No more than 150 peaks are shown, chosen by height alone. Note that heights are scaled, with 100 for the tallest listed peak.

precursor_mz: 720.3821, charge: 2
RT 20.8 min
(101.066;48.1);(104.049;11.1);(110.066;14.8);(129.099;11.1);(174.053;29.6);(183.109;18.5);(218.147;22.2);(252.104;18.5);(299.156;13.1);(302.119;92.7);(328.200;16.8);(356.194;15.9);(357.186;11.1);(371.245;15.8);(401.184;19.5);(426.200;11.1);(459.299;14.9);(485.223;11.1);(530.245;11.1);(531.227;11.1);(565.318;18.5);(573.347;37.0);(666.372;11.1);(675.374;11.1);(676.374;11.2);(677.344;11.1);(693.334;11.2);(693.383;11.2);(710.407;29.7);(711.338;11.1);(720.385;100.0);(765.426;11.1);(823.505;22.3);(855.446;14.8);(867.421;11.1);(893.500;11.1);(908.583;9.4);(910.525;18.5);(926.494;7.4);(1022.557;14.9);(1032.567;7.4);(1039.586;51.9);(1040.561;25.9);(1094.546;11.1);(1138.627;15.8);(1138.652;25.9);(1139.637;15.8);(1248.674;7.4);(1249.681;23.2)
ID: (ac)-MQVESLHNLQAK [99%]
Mods: acetylation on the N-terminus; Formula: C61H102N18O20S; Mass error: +17.9 ppm; Explained intensity: 63%; Backbone bonds with an ion: 10 of 11; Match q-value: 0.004; Measured neutral mass: 1438.750 Da; Residues the ladder does not order: A11-K12
Ion assignments: 218.147: y2, 459.299: y4, 573.347: y5, 710.407: y6, 823.505: y7, 910.525: y8, 1039.586: y9, 1138.627: y10, 174.053: b1, 302.119: b2, 401.184: b3, 530.245: b4, 867.421: b7, 1094.546: b9, 328.200: y3-H2O, 693.383: y6-NH3, 893.500: y8-NH3, 1022.557: y9-NH3, 1248.674: y11-H2O, 1249.681: y11-NH3, 711.338: parent-H2O++, 720.385: parent++, 356.194: int(NLQ), 357.186: int(QVE), 1139.637: y10 isotope

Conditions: Taxon: Schistosoma haematobium. First in-depth proteomic characterisation of Schistosoma haematobium extracts that interact with the host: adult excretory/secretory products, adult tegument, egg excretory/secretory products and soluble egg antigens. Adult ES, tegument and egg ES were fractionated by OFFGEL electrophoresis into 24 fractions per replicate, while soluble egg antigen samples were digested in solution; numbers of replicates differ between extracts. The digesting enzyme was trypsin. Acquisition was done on TripleTOF 5600.